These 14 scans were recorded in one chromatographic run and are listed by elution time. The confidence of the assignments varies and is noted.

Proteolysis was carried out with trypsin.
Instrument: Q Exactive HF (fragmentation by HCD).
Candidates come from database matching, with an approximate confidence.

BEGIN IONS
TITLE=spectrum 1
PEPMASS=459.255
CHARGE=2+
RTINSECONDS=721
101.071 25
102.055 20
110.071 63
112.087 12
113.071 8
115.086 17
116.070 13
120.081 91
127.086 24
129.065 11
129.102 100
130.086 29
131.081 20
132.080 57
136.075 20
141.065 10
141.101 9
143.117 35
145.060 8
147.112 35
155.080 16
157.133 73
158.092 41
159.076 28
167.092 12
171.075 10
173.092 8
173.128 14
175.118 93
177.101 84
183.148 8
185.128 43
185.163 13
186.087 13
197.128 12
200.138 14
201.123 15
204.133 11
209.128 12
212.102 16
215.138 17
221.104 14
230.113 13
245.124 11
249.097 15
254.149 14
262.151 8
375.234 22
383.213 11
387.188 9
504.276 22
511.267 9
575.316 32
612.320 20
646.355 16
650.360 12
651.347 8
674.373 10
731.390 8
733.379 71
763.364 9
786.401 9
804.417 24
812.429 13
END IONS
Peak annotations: y1 +R at 175.118, y7 at 733.379, y8 +A at 804.417, b2 +LA at 185.128, y1-NH3 at 158.092, y8-H2O at 786.401, b3-H2O at 254.149, a2 at 157.133, int. SAA-H2O at 212.102, int. SAA at 230.113, imm(E) at 102.055, imm(R-NH3) at 112.087
Best candidate: LASESAALR
Reliability: likely, 75%
Other candidates: ALSAGNGVTK (long shot, 10%); something else (long shot, 15%)
Measured neutral mass: 916.495 Da

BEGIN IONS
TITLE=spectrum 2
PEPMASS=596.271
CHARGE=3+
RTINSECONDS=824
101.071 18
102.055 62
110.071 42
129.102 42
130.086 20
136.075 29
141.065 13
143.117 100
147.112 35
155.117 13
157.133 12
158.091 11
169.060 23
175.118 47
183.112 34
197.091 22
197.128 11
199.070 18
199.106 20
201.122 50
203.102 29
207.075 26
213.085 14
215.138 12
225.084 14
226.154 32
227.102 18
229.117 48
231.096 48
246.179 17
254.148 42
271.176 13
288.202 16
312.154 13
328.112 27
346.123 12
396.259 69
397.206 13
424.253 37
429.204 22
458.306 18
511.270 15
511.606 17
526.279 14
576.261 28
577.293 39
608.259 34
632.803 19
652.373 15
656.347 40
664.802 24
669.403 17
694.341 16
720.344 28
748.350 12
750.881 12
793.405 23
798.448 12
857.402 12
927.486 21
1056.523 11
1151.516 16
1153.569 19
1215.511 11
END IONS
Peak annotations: y1 +R at 175.118, y6 at 720.344, y7 +H at 857.402, y7²⁺ at 429.204, y11 at 1215.511, y11²⁺ at 608.259, y12²⁺ +I at 664.802, b2 +LD at 229.117, y1-NH3 at 158.091, y6-CH4SO at 656.347, y7-CH4SO at 793.405, y7-CH4SO²⁺ at 397.206, y11-CH4SO at 1151.516, y11-CH4SO²⁺ at 576.261, y12-CH4SO²⁺ at 632.803, b3-H2O at 312.154, a2 at 201.122, int. DTE-H2O at 328.112, int. DTE at 346.123, imm(E) at 102.055, imm(H) at 110.071
Best candidate: LDTEIGDADHGLNM(ox)NR
Reliability: very likely, 90%
Share of listed intensity explained: 36%; Measured neutral mass: 1785.791 Da

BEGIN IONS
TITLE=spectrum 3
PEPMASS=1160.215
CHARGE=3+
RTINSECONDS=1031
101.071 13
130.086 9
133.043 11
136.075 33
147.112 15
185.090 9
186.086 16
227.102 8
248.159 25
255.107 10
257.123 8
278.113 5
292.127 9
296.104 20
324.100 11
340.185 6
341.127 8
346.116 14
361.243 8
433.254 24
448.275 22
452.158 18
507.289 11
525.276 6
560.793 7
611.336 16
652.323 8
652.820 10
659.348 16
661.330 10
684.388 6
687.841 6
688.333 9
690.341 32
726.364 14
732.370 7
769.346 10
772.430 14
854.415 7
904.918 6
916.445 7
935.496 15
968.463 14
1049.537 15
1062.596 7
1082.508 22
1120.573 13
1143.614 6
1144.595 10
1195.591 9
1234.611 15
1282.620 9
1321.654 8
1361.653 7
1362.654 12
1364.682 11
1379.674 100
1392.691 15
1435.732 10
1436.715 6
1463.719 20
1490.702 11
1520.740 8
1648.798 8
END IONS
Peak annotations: y1 +K at 147.112, y2 +T at 248.159, y3 +L at 361.243, y4 +S at 448.275, y5 +Y at 611.336, y6 +D at 726.364, y7 +Q at 854.415, y8 +N at 968.463, y9 +N at 1082.508, y10 +L at 1195.591, y11 +S at 1282.620, y12 +P at 1379.674, y12²⁺ at 690.341, b3 +IYR at 433.254, b5 +PE at 659.348, b6 +I at 772.430, b7 +Y at 935.496, b8 +N at 1049.537, b8²⁺ at 525.276, b9 +A at 1120.573, b9²⁺ at 560.793, b10 +N at 1234.611, b11 +S at 1321.654, b11²⁺ at 661.330, b12 +A at 1392.691, b13 +A at 1463.719, b13²⁺ at 732.370, b14 +G at 1520.740, b15 +Q at 1648.798, b16²⁺ +C(cam) at 904.918, y1-NH3 at 130.086, y12-H2O at 1361.653, y12-NH3 at 1362.654, y13-NH3 at 1490.702, b11-H2O²⁺ at 652.323, b11-NH3²⁺ at 652.820, b12-H2O²⁺ at 687.841, b12-NH3²⁺ at 688.333, a12 at 1364.682, a13 at 1435.732, int. PS at 185.090, int. NA at 186.086, int. PE at 227.102, int. AGQ at 257.123, int. YN at 278.113, int. YQ at 292.127, int. C(cam)Y-CO at 296.104, int. C(cam)Y at 324.100, int. PEI at 340.185, int. GQC(cam) at 346.116, int. QC(cam)Y at 452.158, imm(Q) at 101.071, imm(C(cam)) at 133.043, imm(Y) at 136.075
Best candidate: IYRPEIYNANSAAGQC(cam)YQPSLNNQDYSLTK
Reliability: near certain, 99%
Share of listed intensity explained: 90%; Measured neutral mass: 3477.623 Da

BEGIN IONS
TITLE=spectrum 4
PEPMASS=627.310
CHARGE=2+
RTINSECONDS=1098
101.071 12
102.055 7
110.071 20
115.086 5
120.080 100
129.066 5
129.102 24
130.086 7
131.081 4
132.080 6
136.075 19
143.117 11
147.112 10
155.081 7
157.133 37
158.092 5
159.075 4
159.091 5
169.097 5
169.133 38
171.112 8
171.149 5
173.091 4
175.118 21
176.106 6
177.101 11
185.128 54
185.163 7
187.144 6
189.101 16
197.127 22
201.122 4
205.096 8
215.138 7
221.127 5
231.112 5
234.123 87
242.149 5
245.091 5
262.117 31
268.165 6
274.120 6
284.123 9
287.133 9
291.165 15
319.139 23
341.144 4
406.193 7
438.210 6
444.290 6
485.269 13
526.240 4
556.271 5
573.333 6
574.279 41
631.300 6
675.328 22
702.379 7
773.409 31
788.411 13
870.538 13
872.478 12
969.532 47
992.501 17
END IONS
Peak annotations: y1 +K at 147.112, y3 +GS at 291.165, y4 +D at 406.193, y6 +PQ at 631.300, y9 +FIT at 992.501, b2 +GF at 205.096, b3 +G at 262.117, y1-H2O at 129.102, y1-NH3 at 130.086, a2 at 177.101, a3 at 234.123, int. PQD at 341.144, imm(Q) at 101.071, imm(F) at 120.080
Best candidate: GFGFITPQDGSK
Reliability: likely, 75%
Other candidates: something else (long shot, 25%)
Measured neutral mass: 1252.605 Da

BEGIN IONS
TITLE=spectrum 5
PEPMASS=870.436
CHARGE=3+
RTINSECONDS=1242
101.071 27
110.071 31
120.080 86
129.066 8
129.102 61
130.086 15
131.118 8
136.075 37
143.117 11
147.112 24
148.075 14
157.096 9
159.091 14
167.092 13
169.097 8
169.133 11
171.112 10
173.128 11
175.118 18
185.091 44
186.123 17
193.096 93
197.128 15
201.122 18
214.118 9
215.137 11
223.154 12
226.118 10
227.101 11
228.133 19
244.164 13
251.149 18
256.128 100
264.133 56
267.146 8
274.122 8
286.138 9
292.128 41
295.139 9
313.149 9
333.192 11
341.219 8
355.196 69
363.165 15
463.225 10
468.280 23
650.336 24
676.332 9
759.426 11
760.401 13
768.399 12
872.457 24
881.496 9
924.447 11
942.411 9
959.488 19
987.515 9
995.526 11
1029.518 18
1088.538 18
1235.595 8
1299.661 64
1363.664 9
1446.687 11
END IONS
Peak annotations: y1 +R at 175.118, y5 at 463.225, y7 +NV at 676.332, y9 +PV at 872.457, y10 +S at 959.488, y11 +E at 1088.538, y12 +F at 1235.595, y14 +GA at 1363.664, b2 +LT at 215.137, b2-H2O at 197.128, imm(F) at 120.080
Best candidate: LTLKPGESC(cam)FIGAFESPVNVSGSGR
Reliability: very likely, 90%
Share of listed intensity explained: 17%; Measured neutral mass: 2608.286 Da

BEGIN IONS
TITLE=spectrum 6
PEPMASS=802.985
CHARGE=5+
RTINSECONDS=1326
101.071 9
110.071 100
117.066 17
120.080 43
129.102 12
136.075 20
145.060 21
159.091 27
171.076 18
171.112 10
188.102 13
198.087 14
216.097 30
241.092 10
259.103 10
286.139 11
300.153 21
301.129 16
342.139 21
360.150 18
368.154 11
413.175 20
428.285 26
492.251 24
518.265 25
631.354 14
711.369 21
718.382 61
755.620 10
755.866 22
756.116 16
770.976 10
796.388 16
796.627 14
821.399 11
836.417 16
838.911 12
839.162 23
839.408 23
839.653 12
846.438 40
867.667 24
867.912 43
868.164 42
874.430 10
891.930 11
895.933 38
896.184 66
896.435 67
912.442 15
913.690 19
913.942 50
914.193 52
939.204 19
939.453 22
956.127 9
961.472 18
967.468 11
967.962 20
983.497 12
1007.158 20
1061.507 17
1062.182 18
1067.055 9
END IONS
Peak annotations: y5 at 518.265, y6 +L at 631.354, y7 +S at 718.382, y8 +Q at 846.438, y9 +H at 983.497, y9²⁺ at 492.251, y17²⁺ at 896.435, y20³⁺ +AIR at 711.369, y23³⁺ +PYD at 836.417, y24³⁺ +N at 874.430, y25³⁺ +N at 912.442, y26³⁺ +F at 961.472, y27³⁺ +H at 1007.158, y28³⁺ +Y at 1061.507, b2 +GS at 145.060, b3 +N at 259.103, b4 +T at 360.150, y16-H2O²⁺ at 838.911, b3-H2O at 241.092, b4-H2O at 342.139, b5-H2O at 413.175, a2 at 117.066, int. AV at 171.112, int. NT-CO at 188.102, int. NT-H2O at 198.087, int. NT at 216.097, int. DAV at 286.139, int. ALD at 300.153, int. YH at 301.129, imm(Q) at 101.071, imm(H) at 110.071, imm(F) at 120.080, imm(Y) at 136.075, y16-H2O²⁺ 13C at 839.408
Best candidate: GSNTALDAVYHFNNPYDAIRPYVSAGFSHQSLGQTGR
Reliability: very likely, 90%
Share of listed intensity explained: 54%; Measured neutral mass: 4009.889 Da

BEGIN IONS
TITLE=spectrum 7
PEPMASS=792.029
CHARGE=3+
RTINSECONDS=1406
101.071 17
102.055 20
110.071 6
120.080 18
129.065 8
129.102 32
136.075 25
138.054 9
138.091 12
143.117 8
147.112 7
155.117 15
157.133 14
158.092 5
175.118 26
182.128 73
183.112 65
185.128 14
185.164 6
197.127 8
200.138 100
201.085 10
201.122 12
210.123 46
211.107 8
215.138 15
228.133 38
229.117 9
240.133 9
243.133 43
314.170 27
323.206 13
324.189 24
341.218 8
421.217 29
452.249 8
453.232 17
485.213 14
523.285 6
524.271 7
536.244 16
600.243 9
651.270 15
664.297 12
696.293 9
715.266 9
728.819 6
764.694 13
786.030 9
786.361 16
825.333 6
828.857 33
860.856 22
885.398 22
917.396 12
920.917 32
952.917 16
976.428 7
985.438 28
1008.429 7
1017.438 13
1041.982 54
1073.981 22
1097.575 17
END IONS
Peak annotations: y1 +R at 175.118, y3 +YM(ox) at 485.213, y4 +D at 600.243, y5 +D at 715.266, y10²⁺ at 696.293, y12²⁺ +EE at 825.333, y13²⁺ +A at 860.856, y14²⁺ +I at 917.396, y15²⁺ +A at 952.917, y16²⁺ +E at 1017.438, y17²⁺ +L at 1073.981, b2 +QV at 228.133, b3 +L at 341.218, y1-NH3 at 158.092, y3-CH4SO at 421.217, y4-CH4SO at 536.244, y5-CH4SO at 651.270, y10-CH4SO²⁺ at 664.297, y13-CH4SO²⁺ at 828.857, y14-CH4SO²⁺ at 885.398, y15-CH4SO²⁺ at 920.917, y16-CH4SO²⁺ at 985.438, y16-H2O²⁺ at 1008.429, y17-CH4SO²⁺ at 1041.982, b2-H2O at 210.123, b2-NH3 at 211.107, b3-H2O at 323.206, b3-NH3 at 324.189, b4-H2O at 452.249, b4-NH3 at 453.232, b5-H2O at 523.285, b5-NH3 at 524.271, a1 at 101.071, a2 at 200.138, p-H2O³⁺ at 786.030, p-NH3³⁺ at 786.361, int. AI-CO at 157.133, int. AI at 185.128, int. EA at 201.085, int. LD-CO at 201.122, int. LE-CO at 215.138, int. LD at 229.117, int. LE at 243.133, int. LEA at 314.170, imm(E) at 102.055, imm(Y) at 136.075
Best candidate: QVLEAIAEEYRELDDDYM(ox)R
Reliability: near certain, 99%
Share of listed intensity explained: 74%; Measured neutral mass: 2373.065 Da

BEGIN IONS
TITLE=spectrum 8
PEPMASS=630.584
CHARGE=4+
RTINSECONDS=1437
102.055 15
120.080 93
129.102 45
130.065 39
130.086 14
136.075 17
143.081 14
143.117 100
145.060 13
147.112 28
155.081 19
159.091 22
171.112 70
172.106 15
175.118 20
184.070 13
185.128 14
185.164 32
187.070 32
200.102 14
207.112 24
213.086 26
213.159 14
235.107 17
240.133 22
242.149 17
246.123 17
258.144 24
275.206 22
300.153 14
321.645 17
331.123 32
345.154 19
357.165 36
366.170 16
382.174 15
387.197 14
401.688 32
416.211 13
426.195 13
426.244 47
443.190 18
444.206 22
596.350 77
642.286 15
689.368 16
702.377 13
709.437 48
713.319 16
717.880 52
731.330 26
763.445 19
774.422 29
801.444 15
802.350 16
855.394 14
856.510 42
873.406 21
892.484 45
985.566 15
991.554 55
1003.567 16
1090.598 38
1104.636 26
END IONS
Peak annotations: y1 +K at 147.112, y2 +K at 275.206, y6 at 763.445, y7 +E at 892.484, y8 +V at 991.554, y9 +I at 1104.636, y12²⁺ +SGE at 689.368, y13²⁺ +G at 717.880, y14²⁺ +L at 774.422, b2 +QA at 200.102, b7 at 731.330, b9 +AA at 873.406, y1-H2O at 129.102, y1-NH3 at 130.086, b6-H2O at 642.286, b7-H2O at 713.319, b9-H2O at 855.394, a2 at 172.106, int. LGS-H2O at 240.133, int. AAV at 242.149, int. LGS at 258.144, int. GEI at 300.153, int. GSGE at 331.123, imm(E) at 102.055, imm(F) at 120.080
Best candidate: QAPDFTAAAVLGSGEIVENFNLKK
Reliability: near certain, 99%
Share of listed intensity explained: 40%; Measured neutral mass: 2518.307 Da

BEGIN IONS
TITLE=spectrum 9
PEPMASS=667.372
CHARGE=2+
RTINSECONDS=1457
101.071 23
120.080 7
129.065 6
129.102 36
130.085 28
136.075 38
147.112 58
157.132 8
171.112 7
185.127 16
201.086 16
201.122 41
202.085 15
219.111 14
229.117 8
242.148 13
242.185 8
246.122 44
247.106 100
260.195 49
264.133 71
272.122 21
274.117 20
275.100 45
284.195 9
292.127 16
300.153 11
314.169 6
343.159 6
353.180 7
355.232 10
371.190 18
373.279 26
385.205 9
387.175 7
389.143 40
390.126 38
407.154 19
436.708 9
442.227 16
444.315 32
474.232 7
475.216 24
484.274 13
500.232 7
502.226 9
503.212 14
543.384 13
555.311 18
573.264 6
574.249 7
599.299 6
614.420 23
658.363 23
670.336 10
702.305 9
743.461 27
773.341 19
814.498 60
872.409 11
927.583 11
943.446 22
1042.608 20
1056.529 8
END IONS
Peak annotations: y1 +K at 147.112, y2 +L at 260.195, y3 +L at 373.279, y4 +A at 444.315, y5 +V at 543.384, y6 +A at 614.420, y7 +E at 743.461, y8 +A at 814.498, y9 +I at 927.583, y10 +D at 1042.608, b2 +QY at 292.127, b3 +D at 407.154, y1-H2O at 129.102, y1-NH3 at 130.085, y2-H2O at 242.185, b2-H2O at 274.117, b2-NH3 at 275.100, b3-H2O at 389.143, b3-NH3 at 390.126, b4-H2O at 502.226, b4-NH3 at 503.212, b5-H2O at 573.264, b5-NH3 at 574.249, b6-H2O at 702.305, b7-H2O at 773.341, b8-H2O at 872.409, b9-H2O at 943.446, b10-H2O at 1056.529, a1 at 101.071, a2 at 264.133, p-H2O²⁺ at 658.363, int. IA-CO at 157.132, int. AV at 171.112, int. IA at 185.127, int. AE at 201.086, int. DI-CO at 201.122, int. DI at 229.117, int. AVA at 242.148, int. AEA at 272.122, int. VAL at 284.195, int. DIA at 300.153, int. IAE at 314.169, int. AVAL at 355.232, int. AEAV at 371.190, int. IAEA at 385.205, imm(Y) at 136.075
Best candidate: QYDIAEAVALLK
Reliability: near certain, 99%
Share of listed intensity explained: 76%; Measured neutral mass: 1332.729 Da

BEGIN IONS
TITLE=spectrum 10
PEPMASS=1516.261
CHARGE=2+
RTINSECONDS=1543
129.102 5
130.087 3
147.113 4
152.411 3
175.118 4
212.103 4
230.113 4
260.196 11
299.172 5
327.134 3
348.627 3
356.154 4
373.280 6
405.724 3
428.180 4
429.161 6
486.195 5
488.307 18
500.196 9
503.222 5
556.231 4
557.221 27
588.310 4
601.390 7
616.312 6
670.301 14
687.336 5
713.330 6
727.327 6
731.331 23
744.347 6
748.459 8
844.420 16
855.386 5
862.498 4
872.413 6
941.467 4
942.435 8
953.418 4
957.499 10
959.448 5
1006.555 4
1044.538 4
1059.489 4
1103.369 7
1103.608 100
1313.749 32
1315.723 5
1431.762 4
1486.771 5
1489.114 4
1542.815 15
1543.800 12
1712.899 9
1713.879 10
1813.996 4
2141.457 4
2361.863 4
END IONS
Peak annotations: y1 +K at 147.113, y2 +L at 260.196, y3 +I at 373.280, y4 +D at 488.307, y5 +I at 601.390, y6 +F at 748.459, y7 +N at 862.498, y9 +GS at 1006.555, y10 +P at 1103.608, y12 +PI at 1313.749, y15 +GGD at 1542.815, y17 +GI at 1712.899, b2 +QT at 230.113, b7 at 687.336, b8 +G at 744.347, b9 +Q at 872.413, b10 +S at 959.448, y1-H2O at 129.102, y1-NH3 at 130.087, b2-H2O at 212.103, b4-H2O at 428.180, b4-NH3 at 429.161, b5-NH3 at 500.196, b6-H2O at 556.231, b6-NH3 at 557.221, b7-NH3 at 670.301, b8-NH3 at 727.327, b9-NH3 at 855.386, a9 at 844.420, int. LGQ at 299.172, int. PGSN at 356.154, int. PGSNF at 503.222, int. PGSNFI at 616.312
Best candidate: QTTDAGLGQSTC(cam)VGIGGDPIPGSNFIDILK
Reliability: very likely, 90%
Share of listed intensity explained: 71%; Measured neutral mass: 3030.507 Da

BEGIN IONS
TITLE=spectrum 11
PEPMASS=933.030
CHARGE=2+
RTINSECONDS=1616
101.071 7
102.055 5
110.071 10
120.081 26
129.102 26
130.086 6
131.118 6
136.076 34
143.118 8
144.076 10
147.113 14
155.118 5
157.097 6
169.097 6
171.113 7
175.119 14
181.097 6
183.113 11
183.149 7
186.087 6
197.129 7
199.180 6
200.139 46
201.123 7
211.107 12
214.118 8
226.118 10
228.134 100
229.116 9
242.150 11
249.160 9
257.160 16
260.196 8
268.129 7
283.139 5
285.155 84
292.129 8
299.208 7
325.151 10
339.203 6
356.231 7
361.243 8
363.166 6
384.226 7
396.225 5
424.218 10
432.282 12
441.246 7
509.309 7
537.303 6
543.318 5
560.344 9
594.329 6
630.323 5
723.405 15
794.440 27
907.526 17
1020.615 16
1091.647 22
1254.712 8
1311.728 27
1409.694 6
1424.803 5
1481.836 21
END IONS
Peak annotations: y1 +K at 147.113, y2 +L at 260.196, y3 +T at 361.243, y4 +A at 432.282, y5 +Q at 560.344, y6 +Y at 723.405, y7 +A at 794.440, y8 +I at 907.526, y9 +L at 1020.615, y10 +A at 1091.647, y11 +Y at 1254.712, y12 +G at 1311.728, y13 +L at 1424.803, y14 +G at 1481.836, b2 +NL at 228.134, b3 +G at 285.155, b4 +V at 384.226, b5 +G at 441.246, y1-H2O at 129.102, y1-NH3 at 130.086, y5-NH3 at 543.318, b2-NH3 at 211.107, b3-NH3 at 268.129, b5-NH3 at 424.218, b6-NH3 at 537.303, b7-NH3 at 594.329, a2 at 200.139, a3 at 257.160, a4 at 356.231, int. LG-CO at 143.118, int. GV at 157.097, int. LG at 171.113, int. GVG at 214.118, int. YQ at 292.129, int. AYQ at 363.166, imm(Q) at 101.071, imm(Y) at 136.076
Best candidate: NLGVGLGYALIAYQATLK
Reliability: near certain, 99%
Share of listed intensity explained: 74%; Measured neutral mass: 1864.045 Da

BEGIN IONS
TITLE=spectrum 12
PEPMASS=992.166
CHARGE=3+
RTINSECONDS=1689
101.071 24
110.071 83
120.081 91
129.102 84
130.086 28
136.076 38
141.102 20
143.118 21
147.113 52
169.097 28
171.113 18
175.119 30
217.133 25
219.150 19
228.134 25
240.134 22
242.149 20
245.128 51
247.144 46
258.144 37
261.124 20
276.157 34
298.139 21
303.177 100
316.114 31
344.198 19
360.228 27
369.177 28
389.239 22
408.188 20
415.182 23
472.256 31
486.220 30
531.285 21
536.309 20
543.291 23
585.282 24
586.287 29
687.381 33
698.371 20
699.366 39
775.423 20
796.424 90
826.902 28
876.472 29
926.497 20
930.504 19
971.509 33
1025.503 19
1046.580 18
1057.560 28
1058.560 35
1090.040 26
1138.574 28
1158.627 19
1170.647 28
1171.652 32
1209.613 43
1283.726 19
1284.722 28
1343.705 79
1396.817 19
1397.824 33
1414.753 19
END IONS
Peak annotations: y1 +K at 147.113, y2 +E at 276.157, y3 +I at 389.239, y4 +F at 536.309, y6 +PY at 796.424, y8 +ND at 1025.503, y9 +L at 1138.574, y10 +A at 1209.613, b5 at 586.287, b6 +L at 699.366, b8 +QV at 926.497, b14²⁺ at 826.902, b19²⁺ at 1090.040, y1-H2O at 129.102, y1-NH3 at 130.086, y2-H2O at 258.144, imm(Q) at 101.071, imm(H) at 110.071, imm(F) at 120.081, imm(Y) at 136.076
Best candidate: KDDNLLQVAM(ox)ELEHIALNDPYFIEK
Reliability: near certain, 99%
Share of listed intensity explained: 40%; Measured neutral mass: 2973.476 Da

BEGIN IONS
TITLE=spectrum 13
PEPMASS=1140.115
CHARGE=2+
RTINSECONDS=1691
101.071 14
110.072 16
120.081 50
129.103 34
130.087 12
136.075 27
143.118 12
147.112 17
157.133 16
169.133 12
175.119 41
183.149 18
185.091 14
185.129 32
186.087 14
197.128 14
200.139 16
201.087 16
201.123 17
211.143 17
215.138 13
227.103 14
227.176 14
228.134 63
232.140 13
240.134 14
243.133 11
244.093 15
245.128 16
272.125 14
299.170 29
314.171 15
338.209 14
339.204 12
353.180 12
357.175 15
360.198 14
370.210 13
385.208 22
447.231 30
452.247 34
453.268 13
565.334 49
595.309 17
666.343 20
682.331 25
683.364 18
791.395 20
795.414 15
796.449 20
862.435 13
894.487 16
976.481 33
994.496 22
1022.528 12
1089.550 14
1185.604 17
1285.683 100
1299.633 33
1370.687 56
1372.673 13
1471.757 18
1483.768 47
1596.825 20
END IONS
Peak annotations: y1 +R at 175.119, y5 at 682.331, y6 +L at 795.414, y7 +V at 894.487, y8 +Q at 1022.528, y9 +Y at 1185.604, y10 +N at 1299.633, y11 +A at 1370.687, y12 +L at 1483.768, y13 +L at 1596.825, b2 +LA at 185.129, b3 +E at 314.171, b4 +A at 385.208, b7 +LNA at 683.364, b8 +L at 796.449, b6-NH3 at 595.309, b7-NH3 at 666.343, a2 at 157.133, int. AEA at 272.125, int. ALN at 299.170, int. ALNA at 370.210, imm(Q) at 101.071, imm(Y) at 136.075
Best candidate: LAEALNALLANYQVLYMNVR
Reliability: near certain, 99%
Share of listed intensity explained: 38%; Measured neutral mass: 2278.215 Da

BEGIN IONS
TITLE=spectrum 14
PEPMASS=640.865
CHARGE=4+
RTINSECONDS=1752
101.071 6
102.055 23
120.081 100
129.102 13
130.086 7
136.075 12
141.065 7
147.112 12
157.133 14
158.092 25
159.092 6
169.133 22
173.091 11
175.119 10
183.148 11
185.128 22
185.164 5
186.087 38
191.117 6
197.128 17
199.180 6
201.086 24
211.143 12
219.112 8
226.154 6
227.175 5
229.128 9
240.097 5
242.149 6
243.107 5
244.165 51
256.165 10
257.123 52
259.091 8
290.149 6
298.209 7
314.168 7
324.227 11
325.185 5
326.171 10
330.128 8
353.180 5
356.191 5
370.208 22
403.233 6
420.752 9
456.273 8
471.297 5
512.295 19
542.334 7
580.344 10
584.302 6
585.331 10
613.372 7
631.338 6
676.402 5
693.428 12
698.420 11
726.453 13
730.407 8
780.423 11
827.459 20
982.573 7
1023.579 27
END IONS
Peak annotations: y1 +K at 147.112, y2 +P at 244.165, y5 +QNV at 585.331, y6 +L at 698.420, y7 +E at 827.459, y9 +PV at 1023.579, y9²⁺ at 512.295, b2 +NA at 186.087, b3 +A at 257.123, b4 +L at 370.208, b6 +PI at 580.344, b7 +L at 693.428, b10 +FAA at 982.573, y1-H2O at 129.102, y1-NH3 at 130.086, y2-H2O at 226.154, b3-NH3 at 240.097, b4-NH3 at 353.180, b7-NH3 at 676.402, a2 at 158.092, a3 at 229.128, int. AL-CO at 157.133, int. PV-CO at 169.133, int. AE-CO at 173.091, int. LP-CO at 183.148, int. AL at 185.128, int. FA-CO at 191.117, int. PV at 197.128, int. IL-CO at 199.180, int. AE at 201.086, int. LP at 211.143, int. FA at 219.112, int. IL at 227.175, int. LQ at 242.149, int. QN at 243.107, int. AAL at 256.165, int. EE at 259.091, int. FAA at 290.149, int. ALL at 298.209, int. LAE at 314.168, int. LPI at 324.227, int. EPV at 326.171, int. AEE at 330.128, int. LQN at 356.191, int. LFAA at 403.233, int. PILF at 471.297, int. PILFA at 542.334, int. PILFAA at 613.372, imm(Q) at 101.071, imm(E) at 102.055, imm(F) at 120.081
Best candidate: NAALPILFAALLAEEPVELQNVPK
Reliability: near certain, 99%
Share of listed intensity explained: 88%; Measured neutral mass: 2559.431 Da